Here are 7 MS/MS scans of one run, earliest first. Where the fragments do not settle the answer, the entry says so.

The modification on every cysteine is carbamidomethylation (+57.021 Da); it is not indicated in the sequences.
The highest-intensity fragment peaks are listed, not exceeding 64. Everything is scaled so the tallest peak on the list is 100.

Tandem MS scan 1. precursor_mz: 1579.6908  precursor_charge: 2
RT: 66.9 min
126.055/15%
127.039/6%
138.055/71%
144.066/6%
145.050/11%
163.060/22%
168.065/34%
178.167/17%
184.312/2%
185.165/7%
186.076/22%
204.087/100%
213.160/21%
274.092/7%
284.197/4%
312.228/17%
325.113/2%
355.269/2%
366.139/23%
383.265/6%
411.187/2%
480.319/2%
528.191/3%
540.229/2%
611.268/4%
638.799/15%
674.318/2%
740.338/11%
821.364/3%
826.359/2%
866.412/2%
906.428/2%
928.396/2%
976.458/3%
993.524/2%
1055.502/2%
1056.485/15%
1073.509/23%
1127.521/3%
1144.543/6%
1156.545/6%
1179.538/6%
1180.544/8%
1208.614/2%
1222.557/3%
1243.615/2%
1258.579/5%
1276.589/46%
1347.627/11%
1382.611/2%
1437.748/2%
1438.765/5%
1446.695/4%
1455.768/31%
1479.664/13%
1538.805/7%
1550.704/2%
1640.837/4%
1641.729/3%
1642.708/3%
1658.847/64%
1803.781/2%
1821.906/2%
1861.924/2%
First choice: VLVAPPSEEANTTK with an N-glycan of about 1703 Da, composition not settled
Certainty: high, 90%
Observed mass: 3157.367 Da
Labelled peaks:
976.458 → y9
1073.509 → y10
1144.543 → y11
1243.615 → y12
213.160 → b2
312.228 → b3
383.265 → b4
480.319 → b5
993.524 → b10
1208.614 → b12
1055.502 → y10-H2O
1056.485 → y10-NH3
1127.521 → y11-NH3
185.165 → a2
355.269 → a4
138.055 → HexNAc fragment oxonium
144.066 → HexNAc fragment oxonium
168.065 → HexNAc-2H2O oxonium
186.076 → HexNAc-H2O oxonium
204.087 → HexNAc oxonium
366.139 → HexHexNAc oxonium
528.191 → Hex2HexNAc oxonium
1455.768 → Y0
1658.847 → Y1
1861.924 → Y2
284.197 → LVA internal
411.187 → PPSE internal
540.229 → PPSEE internal
611.268 → PPSEEA internal

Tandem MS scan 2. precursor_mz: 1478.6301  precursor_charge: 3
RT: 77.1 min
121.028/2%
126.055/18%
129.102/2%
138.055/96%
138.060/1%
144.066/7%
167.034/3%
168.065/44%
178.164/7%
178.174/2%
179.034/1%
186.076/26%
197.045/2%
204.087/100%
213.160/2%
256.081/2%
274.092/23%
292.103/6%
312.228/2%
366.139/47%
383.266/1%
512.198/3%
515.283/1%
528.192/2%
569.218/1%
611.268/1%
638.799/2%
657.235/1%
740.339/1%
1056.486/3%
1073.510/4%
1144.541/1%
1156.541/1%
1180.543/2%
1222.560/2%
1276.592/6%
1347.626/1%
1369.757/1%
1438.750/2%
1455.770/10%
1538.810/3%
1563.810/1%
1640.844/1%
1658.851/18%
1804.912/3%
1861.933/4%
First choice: VLVAPPSEEANTTK carrying about 2977 Da of N-glycan of unsettled composition, taking the precursor as the M+1 isotope peak
Certainty: high, 90%
Observed mass: 4432.868 Da
Labelled peaks:
1073.510 → y10
1144.541 → y11
213.160 → b2
312.228 → b3
383.266 → b4
129.102 → y1-H2O
1056.486 → y10-NH3
138.055 → HexNAc fragment oxonium
144.066 → HexNAc fragment oxonium
168.065 → HexNAc-2H2O oxonium
186.076 → HexNAc-H2O oxonium
204.087 → HexNAc oxonium
274.092 → NeuAc-H2O oxonium
292.103 → NeuAc oxonium
366.139 → HexHexNAc oxonium
512.198 → HexHexNAcFuc oxonium
528.192 → Hex2HexNAc oxonium
657.235 → HexHexNAcNeuAc oxonium
1455.770 → Y0
1658.851 → Y1
1804.912 → Y1+Fuc
1861.933 → Y2
611.268 → PPSEEA internal

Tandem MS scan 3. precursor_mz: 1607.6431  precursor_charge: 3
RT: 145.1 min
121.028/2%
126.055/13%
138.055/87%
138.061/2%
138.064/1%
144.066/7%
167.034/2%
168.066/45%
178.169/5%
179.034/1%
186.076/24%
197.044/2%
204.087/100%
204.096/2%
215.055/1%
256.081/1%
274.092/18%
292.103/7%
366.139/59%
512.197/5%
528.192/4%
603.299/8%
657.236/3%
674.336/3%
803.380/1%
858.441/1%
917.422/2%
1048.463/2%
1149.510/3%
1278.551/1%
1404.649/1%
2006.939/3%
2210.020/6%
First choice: AVISMLNETMNEAPEETK carrying about 2814 Da of N-glycan of unsettled composition
Certainty: high, 90%
Observed mass: 4819.907 Da
Labelled peaks:
603.299 → y5
674.336 → y6
803.380 → y7
917.422 → y8
1048.463 → y9
1149.510 → y10
1278.551 → y11
858.441 → b8
1404.649 → b13
138.055 → HexNAc fragment oxonium
144.066 → HexNAc fragment oxonium
168.066 → HexNAc-2H2O oxonium
186.076 → HexNAc-H2O oxonium
204.087 → HexNAc oxonium
274.092 → NeuAc-H2O oxonium
292.103 → NeuAc oxonium
366.139 → HexHexNAc oxonium
528.192 → Hex2HexNAc oxonium
657.236 → HexHexNAcNeuAc oxonium
2006.939 → Y0
2210.020 → Y1

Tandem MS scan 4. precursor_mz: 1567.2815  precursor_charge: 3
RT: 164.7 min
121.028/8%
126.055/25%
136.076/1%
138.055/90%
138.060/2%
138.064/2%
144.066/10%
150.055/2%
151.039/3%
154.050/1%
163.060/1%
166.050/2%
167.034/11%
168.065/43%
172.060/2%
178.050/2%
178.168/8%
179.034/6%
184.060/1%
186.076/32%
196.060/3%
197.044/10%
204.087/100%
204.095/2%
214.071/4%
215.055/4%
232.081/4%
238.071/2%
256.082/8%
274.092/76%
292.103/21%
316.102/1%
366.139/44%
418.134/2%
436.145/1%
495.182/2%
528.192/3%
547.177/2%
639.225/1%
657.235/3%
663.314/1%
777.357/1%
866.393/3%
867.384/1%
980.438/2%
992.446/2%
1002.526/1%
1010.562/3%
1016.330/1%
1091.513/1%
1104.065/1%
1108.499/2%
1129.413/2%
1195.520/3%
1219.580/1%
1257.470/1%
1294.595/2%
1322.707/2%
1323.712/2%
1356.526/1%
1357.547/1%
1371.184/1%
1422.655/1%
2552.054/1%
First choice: no peptide assigned
Observed mass: 4698.823 Da

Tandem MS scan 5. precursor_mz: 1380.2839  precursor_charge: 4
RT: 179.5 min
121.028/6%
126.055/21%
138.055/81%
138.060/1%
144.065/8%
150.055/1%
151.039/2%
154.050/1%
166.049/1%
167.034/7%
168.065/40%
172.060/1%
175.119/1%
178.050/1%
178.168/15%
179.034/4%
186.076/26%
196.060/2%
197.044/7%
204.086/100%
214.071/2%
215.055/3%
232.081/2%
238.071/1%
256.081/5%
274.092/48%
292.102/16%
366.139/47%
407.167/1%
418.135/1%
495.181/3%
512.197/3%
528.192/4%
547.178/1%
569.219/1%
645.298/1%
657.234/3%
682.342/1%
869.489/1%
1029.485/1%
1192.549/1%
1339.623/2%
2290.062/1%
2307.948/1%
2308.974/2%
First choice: no confident match
Observed mass: 5517.106 Da

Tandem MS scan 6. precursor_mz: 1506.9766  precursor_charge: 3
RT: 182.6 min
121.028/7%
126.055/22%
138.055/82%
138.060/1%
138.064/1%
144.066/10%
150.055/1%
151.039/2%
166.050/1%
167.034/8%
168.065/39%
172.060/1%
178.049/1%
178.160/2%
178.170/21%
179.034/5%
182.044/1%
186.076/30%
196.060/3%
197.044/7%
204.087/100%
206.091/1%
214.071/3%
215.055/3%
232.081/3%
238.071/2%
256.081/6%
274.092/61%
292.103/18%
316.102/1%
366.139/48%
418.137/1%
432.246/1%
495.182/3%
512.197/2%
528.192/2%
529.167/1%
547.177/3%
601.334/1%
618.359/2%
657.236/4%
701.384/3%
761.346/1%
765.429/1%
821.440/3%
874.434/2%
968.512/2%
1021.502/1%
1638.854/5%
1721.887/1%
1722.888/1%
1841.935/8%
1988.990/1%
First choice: MTQESALIFPFLNK plus an N-glycan near 2880 Da; its composition is open
Certainty: high, 90%
Observed mass: 4517.908 Da
Labelled peaks:
618.359 → y5
765.429 → y6
761.346 → b7
874.434 → b8
1021.502 → b9
601.334 → y5-NH3
138.055 → HexNAc fragment oxonium
144.066 → HexNAc fragment oxonium
168.065 → HexNAc-2H2O oxonium
186.076 → HexNAc-H2O oxonium
204.087 → HexNAc oxonium
366.139 → HexHexNAc oxonium
528.192 → Hex2HexNAc oxonium
1638.854 → Y0
1841.935 → Y1

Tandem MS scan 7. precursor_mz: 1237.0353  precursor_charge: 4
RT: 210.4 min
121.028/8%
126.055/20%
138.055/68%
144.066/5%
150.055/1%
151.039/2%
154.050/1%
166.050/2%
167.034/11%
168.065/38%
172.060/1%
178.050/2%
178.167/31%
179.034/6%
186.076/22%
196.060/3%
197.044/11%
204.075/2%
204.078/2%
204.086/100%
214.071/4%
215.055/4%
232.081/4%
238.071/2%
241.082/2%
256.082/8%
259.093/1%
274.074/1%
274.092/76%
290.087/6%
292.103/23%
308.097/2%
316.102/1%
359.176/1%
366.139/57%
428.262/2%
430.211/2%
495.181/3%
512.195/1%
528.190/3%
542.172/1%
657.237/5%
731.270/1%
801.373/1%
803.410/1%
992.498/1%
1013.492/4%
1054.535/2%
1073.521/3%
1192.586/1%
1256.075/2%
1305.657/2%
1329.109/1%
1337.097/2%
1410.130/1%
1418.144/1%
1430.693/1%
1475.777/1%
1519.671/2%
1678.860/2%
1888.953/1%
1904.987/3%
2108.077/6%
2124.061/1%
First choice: LMNAPLYLAEWQNITK with an N-glycan of about 3040 Da, composition not settled
Certainty: high, 90%
Observed mass: 4944.112 Da
Labelled peaks:
1475.777 → y12
359.176 → b3
430.211 → b4
803.410 → b7
1430.693 → b12
138.055 → HexNAc fragment oxonium
144.066 → HexNAc fragment oxonium
168.065 → HexNAc-2H2O oxonium
186.076 → HexNAc-H2O oxonium
204.086 → HexNAc oxonium
274.092 → NeuAc-H2O oxonium
292.103 → NeuAc oxonium
366.139 → HexHexNAc oxonium
512.195 → HexHexNAcFuc oxonium
528.190 → Hex2HexNAc oxonium
657.237 → HexHexNAcNeuAc oxonium
1054.535 → Y1++
1904.987 → Y0
2108.077 → Y1

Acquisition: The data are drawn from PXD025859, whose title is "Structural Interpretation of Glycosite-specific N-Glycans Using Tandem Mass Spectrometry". Recorded for this sample: organism: Mus musculus; material: brain; treatment: untreated; extract: C18 desalting, MAX then HILIC glycopeptide enrichment. Digestion of the proteins employed trypsin. Precursors were fragmented using HCD; instrument: Orbitrap Fusion Lumos.